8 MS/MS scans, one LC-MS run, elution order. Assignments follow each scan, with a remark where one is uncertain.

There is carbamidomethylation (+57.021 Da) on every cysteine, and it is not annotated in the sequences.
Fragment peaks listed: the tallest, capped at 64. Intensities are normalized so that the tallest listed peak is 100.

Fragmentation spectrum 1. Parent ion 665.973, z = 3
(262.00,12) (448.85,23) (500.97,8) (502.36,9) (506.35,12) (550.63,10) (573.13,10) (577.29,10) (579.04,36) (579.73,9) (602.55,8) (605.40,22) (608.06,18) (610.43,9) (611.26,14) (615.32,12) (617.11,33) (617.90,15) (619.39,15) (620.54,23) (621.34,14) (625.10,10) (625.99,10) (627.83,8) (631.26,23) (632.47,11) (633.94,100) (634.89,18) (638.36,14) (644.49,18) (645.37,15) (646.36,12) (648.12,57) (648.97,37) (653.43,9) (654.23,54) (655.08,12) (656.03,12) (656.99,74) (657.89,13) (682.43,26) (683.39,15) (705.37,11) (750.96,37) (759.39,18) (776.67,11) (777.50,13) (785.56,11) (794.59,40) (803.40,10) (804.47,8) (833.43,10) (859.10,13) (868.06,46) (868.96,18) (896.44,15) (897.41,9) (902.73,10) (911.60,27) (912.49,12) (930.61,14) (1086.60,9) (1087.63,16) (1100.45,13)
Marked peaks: y4 (502.36); y5 (631.26); y6 (759.39); y7 (896.44); y8^2 (506.35); y11^2 (654.23); y12^2 (682.43); y13^2 (750.96); y14^2 (794.59); y15^2 (868.06); y15^3 (579.04); y16^3 (617.11); b2 (262.00); b7 (777.50); b10 (1100.45); b10^2 (550.63); b11^2 (619.39); b16^2 (911.60); b5-H2O (615.32); b8-H2O^2 or y7^2 (448.85); y10^2 or b11-H2O^2 (610.43); y7 isotope (897.41)
Possible peptides:
1. FNFSHGSHADHQEVLDR (99%)
From protein: Pyruvate kinase (CHLRE_03g144847v5, A0A2K3DV78)
Taxon: Chlamydomonas reinhardtii

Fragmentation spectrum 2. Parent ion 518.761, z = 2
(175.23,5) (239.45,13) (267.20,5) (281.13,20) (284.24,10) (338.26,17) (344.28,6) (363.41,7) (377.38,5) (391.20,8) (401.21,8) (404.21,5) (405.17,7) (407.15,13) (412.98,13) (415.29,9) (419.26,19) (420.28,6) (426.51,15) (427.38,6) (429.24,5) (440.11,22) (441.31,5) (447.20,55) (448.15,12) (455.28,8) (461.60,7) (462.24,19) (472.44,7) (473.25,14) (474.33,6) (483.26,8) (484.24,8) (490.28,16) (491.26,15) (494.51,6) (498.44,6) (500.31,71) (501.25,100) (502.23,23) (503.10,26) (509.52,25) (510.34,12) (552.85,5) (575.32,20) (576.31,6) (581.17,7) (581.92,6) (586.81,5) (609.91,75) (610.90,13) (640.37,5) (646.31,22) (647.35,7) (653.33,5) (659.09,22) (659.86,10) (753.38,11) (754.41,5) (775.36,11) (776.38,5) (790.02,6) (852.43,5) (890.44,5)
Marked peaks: y3 (377.38); y5 (575.32); y6 (646.31); y7 (775.36); y9^2 (490.28); b4 (391.20); b5 (462.24); b9 (890.44); y5 isotope (576.31); y6 isotope (647.35); y7 isotope (776.38)
Possible peptides:
1. GGFEAPTMVK (90%)
From protein: Chloroplast RNase J variant 1 (RNJ1, B2YFW5)
Taxon: Chlamydomonas reinhardtii

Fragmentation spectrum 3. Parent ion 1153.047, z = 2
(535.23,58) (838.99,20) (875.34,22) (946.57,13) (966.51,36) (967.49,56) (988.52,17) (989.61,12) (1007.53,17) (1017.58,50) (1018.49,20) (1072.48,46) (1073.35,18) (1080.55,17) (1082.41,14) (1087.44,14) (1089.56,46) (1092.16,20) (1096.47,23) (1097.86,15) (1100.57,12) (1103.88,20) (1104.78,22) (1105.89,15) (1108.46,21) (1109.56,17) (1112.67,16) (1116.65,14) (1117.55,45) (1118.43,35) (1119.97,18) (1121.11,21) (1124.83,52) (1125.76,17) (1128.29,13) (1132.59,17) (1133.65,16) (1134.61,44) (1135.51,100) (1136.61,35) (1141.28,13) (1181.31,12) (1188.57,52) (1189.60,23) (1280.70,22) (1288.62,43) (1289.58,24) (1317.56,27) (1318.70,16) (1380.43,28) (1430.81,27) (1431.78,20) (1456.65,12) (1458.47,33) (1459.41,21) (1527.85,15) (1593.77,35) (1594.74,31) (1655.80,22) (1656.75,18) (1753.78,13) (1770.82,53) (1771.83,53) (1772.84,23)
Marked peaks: y4 (535.23); y9 (1017.58); y11 (1188.57); y12 (1317.56); y13 (1430.81); y14 (1593.77); b7 (875.34); b8 (988.52); b9 (1117.55); b11 (1288.62); b13 (1456.65); b14 (1527.85); b15 (1655.80); b16 (1770.82); b9-NH3 (1100.57); b16-NH3 (1753.78); a9 (1089.56); b8 isotope (989.61); y9 isotope (1018.49); b9 isotope (1118.43); y11 isotope (1189.60); b11 isotope (1289.58); y12 isotope (1318.70); y13 isotope (1431.78); y14 isotope (1594.74); b15 isotope (1656.75); b16 isotope (1771.83)
Possible peptides:
1. HSLTCIYLEGNPAAQDPQYK (90%)
From protein: Protein phosphatase 1 regulatory subunit 7 (CHLRE_05g234655v5, A8JDZ2)
Taxon: Chlamydomonas reinhardtii

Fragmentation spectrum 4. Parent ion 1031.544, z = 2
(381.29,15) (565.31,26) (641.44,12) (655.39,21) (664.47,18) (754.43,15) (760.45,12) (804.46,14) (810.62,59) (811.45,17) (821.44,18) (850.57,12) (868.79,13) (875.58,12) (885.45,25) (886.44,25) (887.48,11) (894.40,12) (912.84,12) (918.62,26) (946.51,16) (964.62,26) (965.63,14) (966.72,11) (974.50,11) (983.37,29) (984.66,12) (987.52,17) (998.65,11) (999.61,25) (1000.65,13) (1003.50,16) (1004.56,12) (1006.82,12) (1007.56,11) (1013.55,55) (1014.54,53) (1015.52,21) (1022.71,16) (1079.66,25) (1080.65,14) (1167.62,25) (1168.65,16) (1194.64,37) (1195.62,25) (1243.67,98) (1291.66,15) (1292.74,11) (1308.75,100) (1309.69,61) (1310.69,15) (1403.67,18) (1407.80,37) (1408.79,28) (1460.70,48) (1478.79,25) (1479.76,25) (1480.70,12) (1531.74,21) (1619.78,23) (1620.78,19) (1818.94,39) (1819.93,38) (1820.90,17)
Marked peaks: y3 (381.29); y5 (565.31); y6 (664.47); y8 (850.57); y9 (964.62); y10 (1079.66); y11 (1194.64); y12 (1308.75); y13 (1407.80); y14 (1478.79); y15^2 (804.46); y17^2 (918.62); b6 (655.39); b7 (754.43); b17 (1818.94); y12-NH3 (1291.66); precursor-H2O^2 (1022.71); y9 isotope (965.63); y10 isotope (1080.65); y12-NH3 isotope (1292.74); y12 isotope (1309.69); y13 isotope (1408.79); b17 isotope (1819.93)
Possible peptides:
1. LIVEEAVNDDNSVVALHPK (99%)
From protein: Uncharacterized protein (CHLRE_06g269950v5, A8HW56)
Taxon: Chlamydomonas reinhardtii

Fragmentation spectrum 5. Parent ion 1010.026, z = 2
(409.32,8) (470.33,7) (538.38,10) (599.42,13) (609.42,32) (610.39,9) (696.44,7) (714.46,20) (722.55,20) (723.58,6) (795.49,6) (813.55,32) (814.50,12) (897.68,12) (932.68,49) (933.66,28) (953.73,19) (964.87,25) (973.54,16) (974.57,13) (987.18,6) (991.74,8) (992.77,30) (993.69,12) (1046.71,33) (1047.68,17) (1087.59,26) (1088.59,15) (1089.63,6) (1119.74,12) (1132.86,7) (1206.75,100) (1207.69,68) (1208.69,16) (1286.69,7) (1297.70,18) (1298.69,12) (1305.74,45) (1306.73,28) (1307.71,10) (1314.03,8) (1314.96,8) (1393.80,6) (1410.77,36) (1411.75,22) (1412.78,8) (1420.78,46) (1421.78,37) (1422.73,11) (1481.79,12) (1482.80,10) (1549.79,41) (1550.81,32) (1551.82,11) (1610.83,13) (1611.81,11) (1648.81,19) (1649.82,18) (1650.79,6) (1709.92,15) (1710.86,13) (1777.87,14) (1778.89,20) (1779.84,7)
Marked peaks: y3 (409.32); y4 (538.38); y5 (609.42); y6 (722.55); y8 (932.68); y9 (1046.71); y10 (1206.75); y11 (1305.74); y12 (1420.78); y13 (1549.79); y14 (1648.81); y15 (1777.87); y16^2 (953.73); b4 (470.33); b5 (599.42); b6 (714.46); b7 (813.55); b8 (973.54); b9 (1087.59); b11 (1297.70); b12 (1410.77); b13 (1481.79); b14 (1610.83); b15 (1709.92); b6-H2O (696.44); b7-H2O (795.49); b12-NH3 (1393.80); y5 isotope (610.39); y6 isotope (723.58); b7 isotope (814.50); y8 isotope (933.66); y9 isotope (1047.68); b9 isotope (1088.59); y10 isotope (1207.69); b11 isotope (1298.69); y11 isotope (1306.73); b12 isotope (1411.75); y12 isotope (1421.78); b13 isotope (1482.80); y13 isotope (1550.81); b14 isotope (1611.81); y14 isotope (1649.82); b15 isotope (1710.86)
Possible peptides:
1. LKEVEDVCNPIIAEVYK (99%)

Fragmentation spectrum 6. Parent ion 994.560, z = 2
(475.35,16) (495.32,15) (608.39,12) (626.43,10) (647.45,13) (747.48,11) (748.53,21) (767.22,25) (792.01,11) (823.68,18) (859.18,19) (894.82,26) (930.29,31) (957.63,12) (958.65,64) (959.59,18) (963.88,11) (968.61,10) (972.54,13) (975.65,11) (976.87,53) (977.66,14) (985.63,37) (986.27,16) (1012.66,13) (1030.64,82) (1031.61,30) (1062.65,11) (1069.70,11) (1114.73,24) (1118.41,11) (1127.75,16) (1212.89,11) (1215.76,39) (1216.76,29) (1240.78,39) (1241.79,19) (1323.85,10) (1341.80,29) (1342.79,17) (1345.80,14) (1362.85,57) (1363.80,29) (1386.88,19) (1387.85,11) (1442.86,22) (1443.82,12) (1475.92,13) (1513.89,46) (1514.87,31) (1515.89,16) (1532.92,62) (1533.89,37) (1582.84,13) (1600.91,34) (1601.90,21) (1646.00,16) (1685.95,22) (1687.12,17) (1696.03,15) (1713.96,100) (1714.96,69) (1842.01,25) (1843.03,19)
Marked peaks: y4 (475.35); y6 (647.45); y7 (748.53); y9 (958.65); y10 (1114.73); y11 (1215.76); y12 (1362.85); y13 (1475.92); y14 (1532.92); y14^2 (767.22); y15 (1646.00); y15^2 (823.68); y16^2 (859.18); y17^2 (894.82); y18^2 (930.29); b7 (626.43); b10 (1030.64); b11 (1127.75); b12 (1240.78); b13 (1341.80); b14 (1442.86); b15 (1513.89); b16 (1600.91); b17 (1713.96); b18 (1842.01); y12-NH3 (1345.80); b6-H2O (495.32); b7-H2O (608.39); b10-H2O (1012.66); b13-H2O (1323.85); b16-H2O (1582.84); b17-H2O (1696.03); precursor-H2O^2 (985.63); y9 isotope (959.59); b10 isotope (1031.61); y11 isotope (1216.76); b12 isotope (1241.79); b13 isotope (1342.79); y12 isotope (1363.80); b14 isotope (1443.82); b15 isotope (1514.87); y14 isotope (1533.89); b16 isotope (1601.90); b17 isotope (1714.96); b18 isotope (1843.03)
Possible peptides:
1. EAAALGLFTRPLTTASIQK (99%)
From protein: Elongation factor 3 (CHLRE_04g222700v5, A8ISZ1)
Taxon: Chlamydomonas reinhardtii

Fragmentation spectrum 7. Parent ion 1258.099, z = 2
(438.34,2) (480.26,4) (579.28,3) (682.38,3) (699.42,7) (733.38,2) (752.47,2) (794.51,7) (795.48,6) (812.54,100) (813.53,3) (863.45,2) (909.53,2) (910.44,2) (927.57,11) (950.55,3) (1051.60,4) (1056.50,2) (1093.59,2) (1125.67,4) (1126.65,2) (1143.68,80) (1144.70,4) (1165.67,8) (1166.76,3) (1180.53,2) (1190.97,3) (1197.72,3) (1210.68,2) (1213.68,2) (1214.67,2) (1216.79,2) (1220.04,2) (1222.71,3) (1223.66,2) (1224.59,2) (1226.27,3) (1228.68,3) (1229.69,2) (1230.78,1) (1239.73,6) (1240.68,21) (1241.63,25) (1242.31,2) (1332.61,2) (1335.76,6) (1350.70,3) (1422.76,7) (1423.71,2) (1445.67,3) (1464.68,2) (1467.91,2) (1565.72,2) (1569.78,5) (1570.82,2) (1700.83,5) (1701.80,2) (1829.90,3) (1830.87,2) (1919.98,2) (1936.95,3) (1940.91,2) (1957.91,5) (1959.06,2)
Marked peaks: y4 (480.26); y5 (579.28); y8 (863.45); y9 (950.55); y10 (1051.60); y11 (1165.67); y13 (1335.76); y14 (1422.76); y15 (1569.78); y16 (1700.83); y17 (1829.90); y18 (1957.91); b9 (1093.59); b10 (1180.53); b12 (1350.70); b13 (1464.68); b14 (1565.72); b18 (1936.95); y18-NH3 (1940.91); b12-H2O (1332.61); y11 isotope (1166.76); y14 isotope (1423.71); y15 isotope (1570.82); y16 isotope (1701.80); y17 isotope (1830.87); y18 isotope (1959.06)
Possible peptides:
1. TSQQIQEMM(ox)SGLNTSNAVVAFDK (80%)
2. TSQQIQEM(ox)MSGLNTSNAVVAFDK (10%)
The site of the modification is ambiguous.
From protein: Chloroplast vesicle-inducing protein in plastids 1 (CHLRE_13g583550v5, Q66YD0)
Taxon: Chlamydomonas reinhardtii

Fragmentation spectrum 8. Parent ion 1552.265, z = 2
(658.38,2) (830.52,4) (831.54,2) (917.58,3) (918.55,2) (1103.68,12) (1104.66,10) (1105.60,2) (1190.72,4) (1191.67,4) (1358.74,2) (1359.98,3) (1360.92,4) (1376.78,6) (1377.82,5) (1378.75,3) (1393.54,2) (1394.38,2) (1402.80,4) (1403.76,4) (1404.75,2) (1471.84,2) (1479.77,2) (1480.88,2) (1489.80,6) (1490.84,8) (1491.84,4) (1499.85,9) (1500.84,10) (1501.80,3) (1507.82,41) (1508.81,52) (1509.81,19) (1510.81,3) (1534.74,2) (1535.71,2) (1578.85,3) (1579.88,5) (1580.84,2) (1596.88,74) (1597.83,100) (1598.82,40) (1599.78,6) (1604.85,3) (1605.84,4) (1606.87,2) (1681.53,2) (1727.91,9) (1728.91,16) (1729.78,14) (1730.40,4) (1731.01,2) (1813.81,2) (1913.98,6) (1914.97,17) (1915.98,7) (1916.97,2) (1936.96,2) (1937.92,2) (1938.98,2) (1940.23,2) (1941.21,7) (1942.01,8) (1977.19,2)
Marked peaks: y7 (830.52); y8 (917.58); y10 (1103.68); y13 (1402.80); y14 (1499.85); y15 (1596.88); y16 (1727.91); y17 (1913.98); b6 (658.38); b12 (1190.72); b13 (1376.78); b14 (1507.82); b15 (1604.85); y15-H2O (1578.85); y15-NH3 (1579.88); b13-H2O (1358.74); b14-H2O (1489.80); b14-NH3 (1490.84); y7 isotope (831.54); y8 isotope (918.55); y10 isotope (1104.66); b12 isotope (1191.67); b13 isotope (1377.82); y13 isotope (1403.76); b14-NH3 isotope (1491.84); y14 isotope (1500.84); y15-NH3 isotope (1580.84)
Possible peptides:
1. VKDISDAGFTGVWMPPPSDSVSPQGYLPR (90%)
From protein: Alpha-amylase (CHLRE_08g362450v5, A0A2K3DGK5)
Taxon: Chlamydomonas reinhardtii

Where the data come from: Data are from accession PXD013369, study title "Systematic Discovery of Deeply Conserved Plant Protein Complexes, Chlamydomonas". The sample derives from Chlamydomonas reinhardtii. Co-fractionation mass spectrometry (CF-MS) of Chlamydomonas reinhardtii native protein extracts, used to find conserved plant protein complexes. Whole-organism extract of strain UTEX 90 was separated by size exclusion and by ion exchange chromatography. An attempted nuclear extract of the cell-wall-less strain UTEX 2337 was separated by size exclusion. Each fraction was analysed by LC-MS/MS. The sample: run type: fraction series; material: whole cells; fraction: 50. The enzyme used for digestion was trypsin. The method of fragmentation was CID. MS2 resolution: low (0.5 m/z tolerance).